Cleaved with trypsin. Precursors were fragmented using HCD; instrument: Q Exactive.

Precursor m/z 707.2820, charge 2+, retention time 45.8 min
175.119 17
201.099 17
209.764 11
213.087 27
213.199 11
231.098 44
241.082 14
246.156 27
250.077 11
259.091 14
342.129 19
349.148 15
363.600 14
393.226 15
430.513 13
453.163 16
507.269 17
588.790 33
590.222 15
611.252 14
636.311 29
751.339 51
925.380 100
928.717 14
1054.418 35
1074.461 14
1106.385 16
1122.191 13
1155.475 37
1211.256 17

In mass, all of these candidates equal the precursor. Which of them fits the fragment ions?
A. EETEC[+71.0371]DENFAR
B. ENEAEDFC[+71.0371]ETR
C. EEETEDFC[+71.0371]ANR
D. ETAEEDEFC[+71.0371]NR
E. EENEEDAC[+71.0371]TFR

Answer: A

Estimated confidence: fairly high, 90%
Marked peaks: y7 (925.380), y6 (751.339), a2 (231.098), y9 (1155.475), y8 (1054.418), y5 (636.311), y2 (246.156), b3-18 (342.129), y4 (507.269), y1 (175.119), y3 (393.226), b2-18 (241.082), b2 (259.091)